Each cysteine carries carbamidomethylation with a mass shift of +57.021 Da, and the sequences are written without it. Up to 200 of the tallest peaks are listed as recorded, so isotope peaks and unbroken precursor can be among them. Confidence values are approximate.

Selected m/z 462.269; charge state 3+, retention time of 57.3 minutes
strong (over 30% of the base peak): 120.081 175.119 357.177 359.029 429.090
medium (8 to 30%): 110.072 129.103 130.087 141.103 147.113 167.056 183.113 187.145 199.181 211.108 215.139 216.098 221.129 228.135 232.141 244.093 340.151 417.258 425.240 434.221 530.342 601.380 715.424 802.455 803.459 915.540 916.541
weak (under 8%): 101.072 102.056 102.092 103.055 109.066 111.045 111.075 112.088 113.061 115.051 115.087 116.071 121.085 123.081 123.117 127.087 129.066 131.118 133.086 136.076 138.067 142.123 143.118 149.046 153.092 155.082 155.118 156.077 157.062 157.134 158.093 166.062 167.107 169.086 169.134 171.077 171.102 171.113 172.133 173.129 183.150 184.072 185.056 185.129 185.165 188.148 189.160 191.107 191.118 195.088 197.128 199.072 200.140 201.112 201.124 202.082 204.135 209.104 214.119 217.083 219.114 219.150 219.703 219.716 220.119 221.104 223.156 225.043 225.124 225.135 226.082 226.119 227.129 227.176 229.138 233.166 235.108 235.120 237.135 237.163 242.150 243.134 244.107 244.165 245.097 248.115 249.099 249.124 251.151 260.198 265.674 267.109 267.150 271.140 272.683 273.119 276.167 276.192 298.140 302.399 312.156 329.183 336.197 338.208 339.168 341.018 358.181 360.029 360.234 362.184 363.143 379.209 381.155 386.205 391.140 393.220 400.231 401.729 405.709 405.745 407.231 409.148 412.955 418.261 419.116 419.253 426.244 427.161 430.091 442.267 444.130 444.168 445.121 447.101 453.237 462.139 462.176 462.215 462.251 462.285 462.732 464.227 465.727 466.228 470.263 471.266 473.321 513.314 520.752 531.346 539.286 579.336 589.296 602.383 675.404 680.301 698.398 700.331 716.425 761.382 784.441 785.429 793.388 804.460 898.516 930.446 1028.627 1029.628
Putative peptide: INEILSNALK(+114.04)R
How sure: 0.99
Next best: n/a
Mods: a diglycine remnant of ubiquitin on K10; Chemical formula: C59H105N19O19; Calculated mass: 1383.7834 Da; Matched intensity: 31%; Protein: Heterogeneous nuclear ribonucleoprotein M (HNRNPM, P52272); Location: 372-382; Observed mass: 1383.785 Da; Order taken from the database: I1-N2
Assignments: 102.056: imm. E; 112.088: imm. R-NH3; 158.093: y_1-NH3+; 175.119: y_1+; 200.140: a_2+; 211.108: b_2-NH3+; 228.135: b_2+; 229.138: b_2+ M+1; 265.674: y_3++; 273.119: int(SNA); 329.183: a_3+; 339.168: b_3-H2O+; 340.151: b_3-NH3+; 357.177: b_3+; 358.181: b_3+ M+1; 386.205: int(LSNA); 393.220: y_6-NH3++; 400.231: y_2-NH3+; 401.729: y_6++; 417.258: y_2+; 418.261: y_2+ M+1; 442.267: a_4+; 453.237: b_4-NH3+; 470.263: b_4+; 471.266: b_4+ M+1; 513.314: y_3-NH3+; 530.342: y_3+; 531.346: y_3+ M+1; 579.336: y_9++; 601.380: y_4+; 602.383: y_4+ M+1; 698.398: y_5-NH3+; 715.424: y_5+; 716.425: y_5+ M+1; 784.441: y_6-H2O+; 785.429: y_6-NH3+; 802.455: y_6+; 803.459: y_6+ M+1; 804.460: y_6+ M+2; 898.516: y_7-NH3+; 915.540: y_7+; 916.541: y_7+ M+1; 1028.627: y_8+; 1029.628: y_8+ M+1

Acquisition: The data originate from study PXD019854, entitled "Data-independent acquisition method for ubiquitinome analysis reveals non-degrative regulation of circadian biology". Sample species: Homo sapiens. Conditions of this sample: strain: U2OS; material: cells; treatment: MG132 (proteasome inhibitor); dose: 10 µM; time: 4 h; medium: DMEM with 10% fetal bovine serum; extract: diGly (K-ε-GG) antibody enrichment; fraction: pool P1. Peptides were produced with trypsin as the protease. MS instrument: Q Exactive | fragmentation: HCD.